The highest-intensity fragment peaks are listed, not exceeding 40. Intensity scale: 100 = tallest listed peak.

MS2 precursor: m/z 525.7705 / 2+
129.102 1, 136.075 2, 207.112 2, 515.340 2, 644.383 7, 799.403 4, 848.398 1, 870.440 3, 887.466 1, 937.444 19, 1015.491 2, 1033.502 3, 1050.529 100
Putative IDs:
1) YAGDERRAL [very high]
Modified residues: none | Chemical formula: C44H71N15O15 | Precursor error: +1.0 ppm | Explained intensity: 83% | Protein: Semaphorin-4A (SEMA4A, Q9H3S1) | Measured neutral mass: 1049.526 Da | Order not fixed by the main ion series: A2-D4, A8-L9
Annotation:
  1050.53 prec
  644.38 y5
  799.40 y7-NH3
  870.44 y8-NH3
  136.08 immonium Y
  515.34 y4
  207.11 a2
  887.47 y8
  848.40 b7

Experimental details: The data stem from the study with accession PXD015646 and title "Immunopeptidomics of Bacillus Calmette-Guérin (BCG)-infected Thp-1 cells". No protease was added before measurement. The experiment used Orbitrap Fusion Lumos as its mass spectrometer.